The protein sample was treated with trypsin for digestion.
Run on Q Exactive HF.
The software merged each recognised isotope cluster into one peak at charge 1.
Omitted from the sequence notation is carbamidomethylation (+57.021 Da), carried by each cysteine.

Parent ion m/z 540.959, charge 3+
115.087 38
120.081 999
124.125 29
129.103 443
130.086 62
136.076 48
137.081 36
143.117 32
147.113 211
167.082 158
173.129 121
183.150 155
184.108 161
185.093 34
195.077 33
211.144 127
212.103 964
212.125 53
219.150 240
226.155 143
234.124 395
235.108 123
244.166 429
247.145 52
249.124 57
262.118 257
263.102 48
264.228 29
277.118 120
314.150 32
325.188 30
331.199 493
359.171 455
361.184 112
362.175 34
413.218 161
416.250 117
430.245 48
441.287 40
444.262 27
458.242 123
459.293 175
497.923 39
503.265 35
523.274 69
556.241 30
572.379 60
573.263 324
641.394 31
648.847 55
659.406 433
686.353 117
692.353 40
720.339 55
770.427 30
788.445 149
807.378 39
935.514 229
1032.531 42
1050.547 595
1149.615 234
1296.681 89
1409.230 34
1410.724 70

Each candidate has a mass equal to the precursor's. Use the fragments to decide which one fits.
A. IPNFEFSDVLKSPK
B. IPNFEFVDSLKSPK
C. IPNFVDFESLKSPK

It's C: IPNFVDFESLKSPK. b and y ions matched in the spectrum: 11 for A, 12 for B and 16 for C.

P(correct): 99%
Labelled peaks: F immonium at 120.081 | y1-H2O at 129.103 | y1-NH3 at 130.086 | y1 at 147.113 | SP-H2O internal at 167.082 | a2 at 183.150 | PN-CO internal at 184.108 | SP internal at 185.093 | b2 at 211.144 | PN internal at 212.103 | FV-CO internal at 219.150 | y2-H2O at 226.155 | NF-CO internal at 234.124 | DF-CO internal at 235.108 | y2 at 244.166 | FV internal at 247.145 | FE-CO internal at 249.124 | NF internal at 262.118 | DF internal at 263.102 | FE internal at 277.118 | b3 at 325.188 | y3 at 331.199 | PNF internal at 359.171 | SLKS internal at 416.250 | y4-H2O at 441.287 | PNFV internal at 458.242 | y4 at 459.293 | y13 3+ at 503.265 | y5 at 572.379 | PNFVD internal at 573.263 | y6-H2O at 641.394 | y11 2+ at 648.847 | y6 at 659.406 | b6 at 686.353 | PNFVDF internal at 720.339 | y7 at 788.445 | y8 at 935.514 | y9-H2O at 1032.531 | y9 at 1050.547 | y10 at 1149.615 | y11 at 1296.681 | y12 at 1410.724